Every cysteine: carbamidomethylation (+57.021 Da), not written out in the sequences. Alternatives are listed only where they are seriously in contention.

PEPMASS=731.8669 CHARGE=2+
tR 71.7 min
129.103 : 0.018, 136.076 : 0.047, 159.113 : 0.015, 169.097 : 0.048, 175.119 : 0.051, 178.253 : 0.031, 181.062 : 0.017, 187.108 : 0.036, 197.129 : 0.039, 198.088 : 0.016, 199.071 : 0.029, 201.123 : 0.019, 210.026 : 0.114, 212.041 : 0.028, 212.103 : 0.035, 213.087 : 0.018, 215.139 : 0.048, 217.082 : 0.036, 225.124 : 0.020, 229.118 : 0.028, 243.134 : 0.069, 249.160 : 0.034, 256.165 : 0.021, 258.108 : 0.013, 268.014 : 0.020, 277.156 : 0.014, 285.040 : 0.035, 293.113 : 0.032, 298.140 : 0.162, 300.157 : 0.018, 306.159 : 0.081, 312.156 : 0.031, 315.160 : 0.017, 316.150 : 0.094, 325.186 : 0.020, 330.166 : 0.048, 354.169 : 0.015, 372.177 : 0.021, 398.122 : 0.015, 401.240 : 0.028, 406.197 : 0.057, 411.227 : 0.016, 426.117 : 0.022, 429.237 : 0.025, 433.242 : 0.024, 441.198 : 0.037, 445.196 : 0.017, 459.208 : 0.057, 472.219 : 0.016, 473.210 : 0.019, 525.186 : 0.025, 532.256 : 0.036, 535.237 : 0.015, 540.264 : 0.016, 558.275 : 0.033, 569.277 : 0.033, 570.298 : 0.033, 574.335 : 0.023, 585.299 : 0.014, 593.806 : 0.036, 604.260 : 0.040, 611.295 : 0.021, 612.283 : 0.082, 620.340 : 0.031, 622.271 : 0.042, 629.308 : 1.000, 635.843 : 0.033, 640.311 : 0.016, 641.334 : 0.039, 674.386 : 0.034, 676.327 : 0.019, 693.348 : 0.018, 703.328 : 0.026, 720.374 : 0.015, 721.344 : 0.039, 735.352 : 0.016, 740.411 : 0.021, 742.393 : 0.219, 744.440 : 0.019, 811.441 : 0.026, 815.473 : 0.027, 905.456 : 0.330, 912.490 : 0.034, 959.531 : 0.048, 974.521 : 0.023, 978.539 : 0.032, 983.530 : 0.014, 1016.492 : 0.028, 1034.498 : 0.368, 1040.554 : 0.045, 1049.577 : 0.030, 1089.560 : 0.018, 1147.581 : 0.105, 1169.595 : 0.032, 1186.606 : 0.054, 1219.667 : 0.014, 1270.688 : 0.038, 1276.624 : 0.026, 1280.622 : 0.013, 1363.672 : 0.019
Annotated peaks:
Y immonium	136.076
a2	159.113
b2-H2O	169.097
y1	175.119
b2	187.108
internal SE-H2O	199.071
internal EI-CO	215.139
internal SE	217.082
internal EI-H2O	225.124
internal EI	243.134
internal EY	293.113
b3-H2O	298.140
y2	306.159
internal SEI-H2O	312.156
b3	316.150
internal SEI	330.166
internal EIE-H2O	354.169
internal EIE	372.177
a4	401.240
internal IEY	406.197
b4-H2O	411.227
b4	429.237
internal SEIE	459.208
y4	532.256
internal EIEY	535.237
b5-H2O	540.264
b5	558.275
y5-H2O	611.295
y5-NH3	612.283
y5	629.308
a6	693.348
b6-H2O	703.328
b6	721.344
y6	742.393
y7	905.456
y8-H2O	1016.492
y8	1034.498
y9	1147.581
y10	1276.624
Proposed sequence: VSEIEYIPPEMR
Reliability: very strong, 99%
Alternatives: none found
Monoisotopic mass: 1461.7174 Da; Explained intensity: 67%; Bond coverage: 9 of 11; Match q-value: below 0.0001
Looks chimeric with: YLPDSNVLETVGR [z=2] - b2 277.156, y6 674.386, y9 974.521, y10 1089.560, y11 1186.606

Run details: The sample under study is from Moorella thermoacetica ATCC 39073. Experimental condition: strain: ATCC 39073. The protein sample was treated with trypsin for digestion. Instrument used: Orbitrap Fusion Lumos. Fragmentation used: HCD.